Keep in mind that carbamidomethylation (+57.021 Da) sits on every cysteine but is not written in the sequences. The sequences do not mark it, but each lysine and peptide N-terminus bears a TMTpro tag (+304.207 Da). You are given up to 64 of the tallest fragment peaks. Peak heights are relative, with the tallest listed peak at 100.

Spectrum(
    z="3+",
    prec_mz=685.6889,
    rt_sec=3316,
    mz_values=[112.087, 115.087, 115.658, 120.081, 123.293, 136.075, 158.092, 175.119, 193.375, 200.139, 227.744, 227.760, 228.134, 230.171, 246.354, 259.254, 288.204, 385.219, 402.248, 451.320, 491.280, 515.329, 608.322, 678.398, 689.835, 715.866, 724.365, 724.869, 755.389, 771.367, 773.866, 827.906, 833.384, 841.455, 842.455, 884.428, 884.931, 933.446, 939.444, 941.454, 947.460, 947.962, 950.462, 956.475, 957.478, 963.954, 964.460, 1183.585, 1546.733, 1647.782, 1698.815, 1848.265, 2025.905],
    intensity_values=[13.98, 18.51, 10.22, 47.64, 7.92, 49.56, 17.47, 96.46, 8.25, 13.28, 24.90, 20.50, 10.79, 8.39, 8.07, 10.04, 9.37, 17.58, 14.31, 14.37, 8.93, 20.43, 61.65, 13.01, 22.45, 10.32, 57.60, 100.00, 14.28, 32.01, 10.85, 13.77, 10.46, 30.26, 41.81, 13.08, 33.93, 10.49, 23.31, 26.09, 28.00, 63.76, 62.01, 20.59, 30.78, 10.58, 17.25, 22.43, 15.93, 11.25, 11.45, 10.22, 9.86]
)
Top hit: STDFTSRDYYINIR
Confidence: firm
Calculated mass: 2054.0394 Da
Error: +2.7 ppm
Share of listed intensity explained: 51%
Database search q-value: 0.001
Source protein: ATP-dependent RNA helicase DHX15 (DHX15, O43143)
Protein's organism: Homo sapiens
Annotated peaks: 724.869 = y11^2 M+1 | 175.119 = y1 | 608.322 = b3 | 724.365 = y11^2 | 136.075 = imm Y | 120.081 = imm F | 841.455 = y6 | 939.444 = y7-17 | 956.475 = y7 | 515.329 = y4 | 385.219 = y3-17 | 158.092 = y1-17 | 402.248 = y3 | 755.389 = b4 | 112.087 = imm R-17 | 200.139 = internal IN-28 | 884.428 = b12^2 | 678.398 = y5 | 228.134 = internal IN | 715.866 = y11-17^2 | 288.204 = y2

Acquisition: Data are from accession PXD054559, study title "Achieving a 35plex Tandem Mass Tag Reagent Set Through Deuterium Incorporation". The specimen is from Homo sapiens. Peptides were generated by digestion with trypsin. The fragmentation method was HCD.